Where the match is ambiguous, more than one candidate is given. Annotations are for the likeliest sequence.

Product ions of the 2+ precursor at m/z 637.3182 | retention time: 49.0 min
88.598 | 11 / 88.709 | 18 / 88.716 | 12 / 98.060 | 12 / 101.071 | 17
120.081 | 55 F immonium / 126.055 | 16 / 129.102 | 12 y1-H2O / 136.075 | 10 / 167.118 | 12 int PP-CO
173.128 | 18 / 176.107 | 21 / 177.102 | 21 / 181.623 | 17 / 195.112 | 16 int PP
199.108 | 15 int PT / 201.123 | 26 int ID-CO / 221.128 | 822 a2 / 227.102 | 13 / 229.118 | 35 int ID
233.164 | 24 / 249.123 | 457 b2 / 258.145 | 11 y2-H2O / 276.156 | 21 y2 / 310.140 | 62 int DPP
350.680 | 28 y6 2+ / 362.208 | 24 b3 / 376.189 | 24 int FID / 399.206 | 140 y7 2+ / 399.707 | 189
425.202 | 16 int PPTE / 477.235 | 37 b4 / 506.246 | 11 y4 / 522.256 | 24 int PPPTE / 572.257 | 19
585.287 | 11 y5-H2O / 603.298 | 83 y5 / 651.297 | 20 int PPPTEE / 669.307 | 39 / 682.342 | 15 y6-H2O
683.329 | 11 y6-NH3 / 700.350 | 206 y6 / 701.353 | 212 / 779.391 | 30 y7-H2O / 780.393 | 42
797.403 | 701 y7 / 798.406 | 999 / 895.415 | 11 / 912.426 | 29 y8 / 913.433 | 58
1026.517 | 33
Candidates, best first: {"TFIDPPPTEEK": "99%"}
Modifications: none
Theoretical neutral mass: 1272.6238 Da
Precursor error: -1.5 ppm
Matched intensity: 62%
Backbone bonds with an ion: 7 of 10
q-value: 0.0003

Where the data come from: The sample derives from Arabidopsis thaliana. Sample details: genotype: DCS2 overexpression (YFP tag); treatment: immunoprecipitation bait DCS2 (YFP tag). The peptides come from proteins digested with trypsin. The measurements used Orbitrap Fusion as the mass spectrometer and HCD for fragmentation.